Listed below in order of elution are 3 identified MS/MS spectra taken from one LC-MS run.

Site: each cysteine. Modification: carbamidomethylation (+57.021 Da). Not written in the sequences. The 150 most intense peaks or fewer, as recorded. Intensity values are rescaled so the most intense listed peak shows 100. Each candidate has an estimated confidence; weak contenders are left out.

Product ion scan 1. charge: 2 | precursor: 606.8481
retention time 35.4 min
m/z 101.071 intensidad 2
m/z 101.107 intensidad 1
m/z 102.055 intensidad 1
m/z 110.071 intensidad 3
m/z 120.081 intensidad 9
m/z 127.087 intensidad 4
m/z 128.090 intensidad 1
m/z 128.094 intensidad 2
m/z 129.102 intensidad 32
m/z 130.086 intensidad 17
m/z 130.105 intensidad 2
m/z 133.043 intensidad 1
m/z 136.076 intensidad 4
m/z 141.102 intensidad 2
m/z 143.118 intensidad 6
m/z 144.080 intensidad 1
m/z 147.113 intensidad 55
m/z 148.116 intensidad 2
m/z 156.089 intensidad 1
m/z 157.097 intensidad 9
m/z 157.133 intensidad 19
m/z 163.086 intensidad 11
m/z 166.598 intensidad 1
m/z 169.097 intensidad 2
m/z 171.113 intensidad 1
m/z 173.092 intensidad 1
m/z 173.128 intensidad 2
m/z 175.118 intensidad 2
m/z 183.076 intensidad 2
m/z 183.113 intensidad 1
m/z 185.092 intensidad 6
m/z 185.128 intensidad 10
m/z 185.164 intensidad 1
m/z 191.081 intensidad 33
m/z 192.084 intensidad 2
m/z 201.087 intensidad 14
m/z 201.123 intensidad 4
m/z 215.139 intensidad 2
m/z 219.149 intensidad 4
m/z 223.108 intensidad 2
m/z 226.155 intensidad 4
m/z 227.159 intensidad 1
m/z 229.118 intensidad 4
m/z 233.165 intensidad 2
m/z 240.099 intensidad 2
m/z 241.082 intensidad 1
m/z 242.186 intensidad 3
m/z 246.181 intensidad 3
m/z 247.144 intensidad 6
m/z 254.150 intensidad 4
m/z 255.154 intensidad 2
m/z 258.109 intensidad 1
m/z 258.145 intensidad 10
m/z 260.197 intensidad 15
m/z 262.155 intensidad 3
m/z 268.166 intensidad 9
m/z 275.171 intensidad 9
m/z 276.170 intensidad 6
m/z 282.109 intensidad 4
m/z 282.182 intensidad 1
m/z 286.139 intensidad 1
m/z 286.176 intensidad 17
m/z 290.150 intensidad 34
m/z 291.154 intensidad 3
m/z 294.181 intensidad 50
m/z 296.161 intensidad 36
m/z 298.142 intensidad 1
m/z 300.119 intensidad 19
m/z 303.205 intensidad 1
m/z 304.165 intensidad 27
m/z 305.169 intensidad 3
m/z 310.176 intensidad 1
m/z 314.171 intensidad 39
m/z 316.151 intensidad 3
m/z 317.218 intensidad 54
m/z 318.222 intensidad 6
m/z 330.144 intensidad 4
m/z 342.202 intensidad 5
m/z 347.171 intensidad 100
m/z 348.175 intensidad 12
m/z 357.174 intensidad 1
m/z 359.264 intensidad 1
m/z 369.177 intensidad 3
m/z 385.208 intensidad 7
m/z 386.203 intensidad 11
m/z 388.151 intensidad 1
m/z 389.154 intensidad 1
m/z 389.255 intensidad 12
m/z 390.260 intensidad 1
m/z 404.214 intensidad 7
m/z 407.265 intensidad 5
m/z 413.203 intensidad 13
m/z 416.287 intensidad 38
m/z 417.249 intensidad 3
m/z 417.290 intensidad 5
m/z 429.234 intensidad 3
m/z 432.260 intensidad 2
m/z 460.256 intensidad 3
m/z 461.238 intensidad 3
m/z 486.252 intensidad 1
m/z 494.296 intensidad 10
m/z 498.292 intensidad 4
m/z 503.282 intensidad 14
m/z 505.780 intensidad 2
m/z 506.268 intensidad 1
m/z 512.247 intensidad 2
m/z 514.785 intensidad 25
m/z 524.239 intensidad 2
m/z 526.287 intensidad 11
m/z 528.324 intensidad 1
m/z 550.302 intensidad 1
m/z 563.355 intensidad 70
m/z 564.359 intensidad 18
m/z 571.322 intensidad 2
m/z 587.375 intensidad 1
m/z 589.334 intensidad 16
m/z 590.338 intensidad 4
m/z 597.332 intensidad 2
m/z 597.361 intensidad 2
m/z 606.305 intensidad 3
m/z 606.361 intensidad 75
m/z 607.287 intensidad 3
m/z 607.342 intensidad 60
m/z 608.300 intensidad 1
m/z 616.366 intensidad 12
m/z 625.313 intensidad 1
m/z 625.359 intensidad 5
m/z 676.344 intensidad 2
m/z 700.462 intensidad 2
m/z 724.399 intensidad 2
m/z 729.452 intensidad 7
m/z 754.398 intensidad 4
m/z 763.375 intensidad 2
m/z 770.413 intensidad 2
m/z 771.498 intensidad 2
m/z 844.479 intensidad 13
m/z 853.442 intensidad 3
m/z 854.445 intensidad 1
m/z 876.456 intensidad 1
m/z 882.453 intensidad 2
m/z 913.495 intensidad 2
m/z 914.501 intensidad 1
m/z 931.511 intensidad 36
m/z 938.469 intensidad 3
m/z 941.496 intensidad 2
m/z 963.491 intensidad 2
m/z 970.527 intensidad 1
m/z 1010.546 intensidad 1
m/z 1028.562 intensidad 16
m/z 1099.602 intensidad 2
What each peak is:
147.113: y1 +K
275.171: y2 +Q
404.214: y3 +E
503.282: y4 +V
616.366: y5 +L
729.452: y6 +L
844.479: y7 +D
931.511: y8 +S
1028.562: y9 +P
514.785: y9 2+
1099.602: y10 +A
550.302: y10 2+
185.128: b2 +IA
282.182: b3 +P
129.102: y1-H2O
130.086: y1-NH3
258.145: y2-NH3
386.203: y3-H2O
486.252: y4-NH3
913.495: y8-H2O
1010.546: y9-H2O
505.780: y9-H2O 2+
506.268: y9-NH3 2+
157.133: a2
282.109: internal PSD-H2O
298.142: internal SDL-H2O
300.119: internal PSD
316.151: internal SDL
342.202: internal DLL
357.174: internal VEQ
413.203: internal PSDL
429.234: internal SDLL
526.287: internal PSDLL
625.359: internal PSDLLV
101.071: imm Q
101.107: imm K
102.055: imm E
130.105: y1-H2O 13C
148.116: y1 13C
914.501: y8-H2O 13C
Candidate: IAPSDLLVEQK 0.99
Explained intensity: 28%
Bond coverage: 10 of 10
Precursor neutral mass: 1211.682 Da
Order not shown by the fragments: none

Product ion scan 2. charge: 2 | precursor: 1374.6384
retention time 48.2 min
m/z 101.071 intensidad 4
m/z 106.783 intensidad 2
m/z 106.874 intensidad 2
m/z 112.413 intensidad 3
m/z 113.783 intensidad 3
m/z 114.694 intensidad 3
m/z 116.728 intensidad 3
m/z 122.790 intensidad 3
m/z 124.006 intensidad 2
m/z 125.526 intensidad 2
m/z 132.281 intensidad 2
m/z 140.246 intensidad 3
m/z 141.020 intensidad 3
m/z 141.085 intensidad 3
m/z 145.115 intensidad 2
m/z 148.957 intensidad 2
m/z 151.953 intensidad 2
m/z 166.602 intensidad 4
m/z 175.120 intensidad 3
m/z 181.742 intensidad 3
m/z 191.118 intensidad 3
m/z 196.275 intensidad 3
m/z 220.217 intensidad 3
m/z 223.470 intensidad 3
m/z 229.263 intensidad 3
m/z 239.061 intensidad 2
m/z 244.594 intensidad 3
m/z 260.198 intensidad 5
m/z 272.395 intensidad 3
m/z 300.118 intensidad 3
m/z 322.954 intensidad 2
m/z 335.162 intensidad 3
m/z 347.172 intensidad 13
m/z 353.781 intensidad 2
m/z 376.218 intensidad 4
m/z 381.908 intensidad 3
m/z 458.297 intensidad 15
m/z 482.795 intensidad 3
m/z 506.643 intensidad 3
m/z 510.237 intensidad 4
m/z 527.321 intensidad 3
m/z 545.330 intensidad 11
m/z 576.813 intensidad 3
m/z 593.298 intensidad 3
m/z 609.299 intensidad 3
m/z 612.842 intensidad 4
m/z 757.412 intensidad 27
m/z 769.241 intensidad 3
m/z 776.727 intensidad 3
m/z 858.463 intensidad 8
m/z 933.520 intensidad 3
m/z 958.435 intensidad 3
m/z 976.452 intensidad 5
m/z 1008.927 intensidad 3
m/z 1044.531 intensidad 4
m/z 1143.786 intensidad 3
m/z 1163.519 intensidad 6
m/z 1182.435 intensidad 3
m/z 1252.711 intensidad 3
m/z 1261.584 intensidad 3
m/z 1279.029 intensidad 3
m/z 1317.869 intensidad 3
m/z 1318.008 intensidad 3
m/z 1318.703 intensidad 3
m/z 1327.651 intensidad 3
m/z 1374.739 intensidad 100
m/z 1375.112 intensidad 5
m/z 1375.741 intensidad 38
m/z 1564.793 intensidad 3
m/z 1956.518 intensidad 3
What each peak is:
260.198: y2 +IK
458.297: y4 +PT
545.330: y5 +S
757.412: y7 +PD
858.463: y8 +T
1044.531: y9 +W
1327.651: y12 +PAN[+0.9840]
347.172: b3 +AFQ
510.237: b4 +Y
609.299: b5 +V
976.452: b8 +ETH
1261.584: b11 +GEV
527.321: y5-H2O
958.435: b8-H2O
191.118: a2
300.118: internal PDS
101.071: imm Q
Candidate: AFQYVETHGEVCPAN[+0.9840]WTPDSPTIK 0.99
Explained intensity: 29%
Bond coverage: 12 of 23
Precursor neutral mass: 2747.262 Da
Order not shown by the fragments: A1-Q3, E6-H8, G9-V11, P13-N15, P18-D19, P21-T22, I23-K24

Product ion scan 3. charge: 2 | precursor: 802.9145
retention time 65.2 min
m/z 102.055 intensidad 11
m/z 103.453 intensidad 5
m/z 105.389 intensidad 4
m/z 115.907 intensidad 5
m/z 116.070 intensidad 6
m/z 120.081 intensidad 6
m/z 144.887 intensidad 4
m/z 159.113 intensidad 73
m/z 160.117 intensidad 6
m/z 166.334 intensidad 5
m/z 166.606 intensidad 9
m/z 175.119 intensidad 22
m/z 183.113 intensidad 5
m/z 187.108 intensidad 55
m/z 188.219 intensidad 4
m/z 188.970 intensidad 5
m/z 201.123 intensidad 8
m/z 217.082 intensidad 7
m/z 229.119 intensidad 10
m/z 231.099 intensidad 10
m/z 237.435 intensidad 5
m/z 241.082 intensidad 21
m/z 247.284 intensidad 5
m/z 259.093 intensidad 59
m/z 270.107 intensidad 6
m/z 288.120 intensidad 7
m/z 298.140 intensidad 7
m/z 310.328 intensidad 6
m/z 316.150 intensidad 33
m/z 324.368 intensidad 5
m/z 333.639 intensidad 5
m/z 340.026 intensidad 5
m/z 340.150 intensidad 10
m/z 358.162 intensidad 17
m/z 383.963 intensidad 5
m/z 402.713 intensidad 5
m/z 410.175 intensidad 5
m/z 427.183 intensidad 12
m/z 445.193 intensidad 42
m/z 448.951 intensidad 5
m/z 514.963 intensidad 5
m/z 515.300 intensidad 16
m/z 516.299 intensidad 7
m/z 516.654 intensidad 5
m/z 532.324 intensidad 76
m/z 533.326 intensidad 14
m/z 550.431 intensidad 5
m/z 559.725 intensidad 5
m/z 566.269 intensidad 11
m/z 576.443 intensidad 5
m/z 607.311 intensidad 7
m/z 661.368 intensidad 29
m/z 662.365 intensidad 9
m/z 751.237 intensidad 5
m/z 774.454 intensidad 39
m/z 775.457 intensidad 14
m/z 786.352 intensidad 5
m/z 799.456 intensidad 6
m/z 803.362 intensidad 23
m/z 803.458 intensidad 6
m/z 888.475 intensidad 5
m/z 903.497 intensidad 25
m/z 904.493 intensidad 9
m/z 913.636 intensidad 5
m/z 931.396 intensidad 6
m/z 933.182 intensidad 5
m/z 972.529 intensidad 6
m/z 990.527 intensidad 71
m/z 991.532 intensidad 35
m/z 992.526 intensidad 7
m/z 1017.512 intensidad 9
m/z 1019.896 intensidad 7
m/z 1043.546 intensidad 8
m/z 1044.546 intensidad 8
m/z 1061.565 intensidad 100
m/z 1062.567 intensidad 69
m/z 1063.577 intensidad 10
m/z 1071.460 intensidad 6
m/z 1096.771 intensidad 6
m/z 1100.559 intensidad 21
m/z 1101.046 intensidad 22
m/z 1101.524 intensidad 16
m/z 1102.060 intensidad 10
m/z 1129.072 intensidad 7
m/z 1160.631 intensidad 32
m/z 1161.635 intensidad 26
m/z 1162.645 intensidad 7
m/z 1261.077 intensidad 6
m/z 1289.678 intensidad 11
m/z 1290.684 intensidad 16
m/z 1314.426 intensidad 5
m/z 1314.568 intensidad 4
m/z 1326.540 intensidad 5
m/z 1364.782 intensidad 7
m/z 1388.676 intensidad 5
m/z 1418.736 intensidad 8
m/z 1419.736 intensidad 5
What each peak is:
175.119: y1 +R
532.324: y4 +PFL
661.368: y5 +Q[+0.9840]
774.454: y6 +I
903.497: y7 +E
990.527: y8 +S
1061.565: y9 +A
1160.631: y10 +V
1289.678: y11 +E
187.108: b2 +SV
316.150: b3 +E
445.193: b4 +E
515.300: y4-NH3
1043.546: y9-H2O
1044.546: y9-NH3
298.140: b3-H2O
427.183: b4-H2O
159.113: a2
201.123: internal VE-CO
217.082: internal SE
229.119: internal VE
231.099: internal EE-CO
241.082: internal EE-H2O
259.093: internal EE
270.107: internal ASE-H2O
288.120: internal ASE
340.150: internal VEE-H2O
358.162: internal VEE
102.055: imm E
120.081: imm F
160.117: a2 13C
516.299: y4-NH3 13C
533.326: y4 13C
662.365: y5 13C
775.457: y6 13C
904.493: y7 13C
991.532: y8 13C
1062.567: y9 13C
1063.577: y9 13C2
1161.635: y10 13C
1162.645: y10 13C2
1290.684: y11 13C
Candidate: SVEEVASEIQ[+0.9840]PFLR 0.99
Explained intensity: 74%
Bond coverage: 10 of 13
Precursor neutral mass: 1603.814 Da
Order not shown by the fragments: S1-V2, P11-L13

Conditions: The sample comes from Homo sapiens. Experimental condition: clinical group: histologically normal; time: adult; material: heart; extract: basic reversed-phase peptide fractionation; method: basic reversed-phase fractionation, LTQ Orbitrap Velos; fraction: 10. Cleavage enzyme: trypsin. Peptide fragmentation: HCD.